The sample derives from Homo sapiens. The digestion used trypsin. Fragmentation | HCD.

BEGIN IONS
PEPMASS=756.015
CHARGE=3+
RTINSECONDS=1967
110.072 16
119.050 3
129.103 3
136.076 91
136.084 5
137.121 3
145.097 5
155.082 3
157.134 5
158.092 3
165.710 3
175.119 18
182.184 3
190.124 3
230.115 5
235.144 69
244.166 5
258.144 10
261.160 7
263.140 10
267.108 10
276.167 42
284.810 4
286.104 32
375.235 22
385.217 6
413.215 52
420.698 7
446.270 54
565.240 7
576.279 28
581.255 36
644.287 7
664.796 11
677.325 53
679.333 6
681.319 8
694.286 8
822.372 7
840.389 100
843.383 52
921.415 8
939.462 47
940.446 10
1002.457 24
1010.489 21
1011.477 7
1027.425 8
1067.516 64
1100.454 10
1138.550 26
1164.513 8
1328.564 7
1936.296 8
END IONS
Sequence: (+42.01)-MTRHGKNC(+57.02)TAGAVYTYHEK
Probability correct: 90%
Modifications: acetylation on the N-terminus and carbamidomethylation on C8 | Molecular formula: C96H148N30O30S2 | Monoisotopic mass: 2265.0419 Da | Matched intensity: 58% | Protein: Nitric oxide synthase-interacting protein (NOSIP, Q9Y314) | Observed mass: 2265.023 Da
Assigned peaks:
110.072: immonium H
129.103: y1-H2O
136.076: immonium Y
230.115: internal TAG
235.144: internal VY-CO
258.144: y2-H2O
263.140: internal VY
267.108: internal HE
413.215: y3
420.698: y6++
565.240: internal YTYH
576.279: y4
677.325: y5
822.372: y6-H2O
840.389: y6
939.462: y7
1010.489: y8
1067.516: y9
1138.550: y10